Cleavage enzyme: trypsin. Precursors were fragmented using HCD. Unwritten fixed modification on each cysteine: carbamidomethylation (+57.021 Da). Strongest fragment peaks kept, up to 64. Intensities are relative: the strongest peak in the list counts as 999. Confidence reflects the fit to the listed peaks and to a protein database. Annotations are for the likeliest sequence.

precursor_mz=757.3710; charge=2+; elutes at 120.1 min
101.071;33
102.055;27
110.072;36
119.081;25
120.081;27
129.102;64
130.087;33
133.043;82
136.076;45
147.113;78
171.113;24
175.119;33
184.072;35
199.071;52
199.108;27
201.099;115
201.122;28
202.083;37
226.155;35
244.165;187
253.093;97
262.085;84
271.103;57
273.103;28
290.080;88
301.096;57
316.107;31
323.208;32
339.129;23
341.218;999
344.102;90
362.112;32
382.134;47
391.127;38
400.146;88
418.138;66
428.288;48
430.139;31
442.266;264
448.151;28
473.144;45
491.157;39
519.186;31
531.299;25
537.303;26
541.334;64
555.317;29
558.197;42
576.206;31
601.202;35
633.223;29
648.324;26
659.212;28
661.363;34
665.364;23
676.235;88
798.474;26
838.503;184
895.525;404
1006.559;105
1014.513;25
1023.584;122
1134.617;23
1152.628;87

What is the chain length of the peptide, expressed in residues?
Number of residues: 14.

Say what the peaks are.
341.218 = y3, 895.525 = y9, 442.266 = y4, 244.165 = y2, 838.503 = y8, 1023.584 = y10, 1006.559 = y10-NH3, 344.102 = b3-H2O, 290.080 = int CE, 676.235 = b6, 1152.628 = y11, 262.085 = int TC, 133.043 = C(cam) immonium, 147.113 = y1, 418.138 = int CEQ, 541.334 = y5, 129.102 = y1-H2O, 473.144 = b4-H2O, 491.157 = b4, 391.127 = int TCE, 202.083 = b2, 184.072 = b2-H2O, 226.155 = y2-H2O, 601.202 = b5-H2O, 130.087 = y1-NH3, 101.071 = Q immonium, 323.208 = y3-H2O, 362.112 = b3, 519.186 = int TCEQ, 659.212 = b6-NH3, 201.122 = int SI, 199.108 = int TP, 102.055 = E immonium, 648.324 = y12-NH3(2+), 171.113 = int TP-CO, 1134.617 = y11-H2O

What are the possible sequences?
#1 [Carbamyl]-GTCEQGPSIVTPPK (prob. 99%)